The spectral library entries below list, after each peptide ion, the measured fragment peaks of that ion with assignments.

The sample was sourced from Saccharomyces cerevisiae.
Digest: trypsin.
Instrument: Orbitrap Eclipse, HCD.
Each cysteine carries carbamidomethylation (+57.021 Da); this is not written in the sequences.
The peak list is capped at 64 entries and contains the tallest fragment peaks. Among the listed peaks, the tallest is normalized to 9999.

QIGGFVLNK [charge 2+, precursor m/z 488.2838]
m/z=152.554 | rel=1123; m/z=167.844 | rel=1282;
m/z=171.581 | rel=1404; m/z=181.631 | rel=4680;
m/z=186.473 | rel=1402; m/z=196.143 | rel=4987;
m/z=197.128 | rel=9506; m/z=214.155 | rel=5107 | ion=a2+;
m/z=226.117 | rel=2158; m/z=244.128 | rel=1843 | ion=y2-NH3+;
m/z=261.155 | rel=5292 | ion=y2+; m/z=262.118 | rel=1998 | ion=GGF internal;
m/z=282.144 | rel=1691 | ion=b3-NH3+; m/z=287.641 | rel=1479;
m/z=339.165 | rel=3435 | ion=b4-NH3+; m/z=361.187 | rel=2329 | ion=GGFV internal;
m/z=374.238 | rel=6249 | ion=y3+; m/z=458.238 | rel=2365;
m/z=473.305 | rel=4199 | ion=y4+; m/z=479.279 | rel=8363 | ion=prec-H2O++;
m/z=485.248 | rel=3039 | ion=b5-H2O+; m/z=486.238 | rel=2226 | ion=b5-NH3+;
m/z=509.749 | rel=1717; m/z=584.319 | rel=3711 | ion=b6-H2O+;
m/z=677.398 | rel=2023 | ion=y6+; m/z=697.396 | rel=2077 | ion=b7-H2O+;
m/z=733.420 | rel=1999; m/z=734.417 | rel=9999 | ion=y7+;
m/z=920.303 | rel=1599; m/z=1528.263 | rel=1680
Confidence in the match: 99%

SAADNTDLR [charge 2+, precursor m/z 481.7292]
m/z=159.076 | rel=6274 | ion=b2+; m/z=175.118 | rel=4162 | ion=y1+;
m/z=181.633 | rel=9525; m/z=288.204 | rel=6821 | ion=y2+;
m/z=335.522 | rel=2668; m/z=449.736 | rel=2585;
m/z=513.313 | rel=5737; m/z=618.318 | rel=7338 | ion=y5+;
m/z=648.312 | rel=2988; m/z=712.308 | rel=3125;
m/z=733.346 | rel=2964 | ion=y6+; m/z=804.384 | rel=9999 | ion=y7+;
m/z=832.579 | rel=2888; m/z=1558.444 | rel=3037
Confidence in the match: 99%

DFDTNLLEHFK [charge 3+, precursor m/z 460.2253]
m/z=171.075 | rel=295; m/z=175.086 | rel=1649;
m/z=181.627 | rel=810; m/z=181.646 | rel=649;
m/z=189.086 | rel=1084; m/z=189.104 | rel=369;
m/z=189.123 | rel=737; m/z=190.086 | rel=725;
m/z=199.070 | rel=565; m/z=199.179 | rel=316;
m/z=199.651 | rel=269; m/z=200.139 | rel=643 | ion=NL-CO internal;
m/z=203.040 | rel=306; m/z=216.097 | rel=775 | ion=TN internal;
m/z=217.079 | rel=456; m/z=223.996 | rel=283;
m/z=228.133 | rel=391 | ion=NL internal; m/z=235.107 | rel=9999 | ion=a2+;
m/z=245.090 | rel=636 | ion=b2-H2O+; m/z=249.097 | rel=445 | ion=EH-H2O internal;
m/z=263.102 | rel=1561 | ion=b2+; m/z=267.109 | rel=558 | ion=EH internal;
m/z=294.181 | rel=1274 | ion=y2+; m/z=313.113 | rel=908 | ion=DTN-H2O internal;
m/z=331.126 | rel=1105 | ion=DTN internal; m/z=336.601 | rel=304;
m/z=337.188 | rel=338 | ion=y5++; m/z=380.190 | rel=781 | ion=LEH internal;
m/z=414.176 | rel=522 | ion=EHF internal; m/z=431.240 | rel=1764 | ion=y3+;
m/z=444.209 | rel=592 | ion=DTNL internal; m/z=450.750 | rel=498 | ion=y7++;
m/z=493.269 | rel=407; m/z=501.273 | rel=844 | ion=y8++;
m/z=539.282 | rel=384; m/z=542.272 | rel=1232 | ion=y4-H2O+;
m/z=549.779 | rel=643 | ion=y9-H2O++; m/z=558.791 | rel=857 | ion=y9++;
m/z=560.281 | rel=3095 | ion=y4+; m/z=618.322 | rel=433;
m/z=673.367 | rel=3742 | ion=y5+; m/z=786.454 | rel=2114 | ion=y6+;
m/z=807.407 | rel=360; m/z=822.328 | rel=413;
m/z=883.461 | rel=485 | ion=y7-NH3+; m/z=900.493 | rel=1693 | ion=y7+;
m/z=1455.711 | rel=394
Confidence in the match: 99%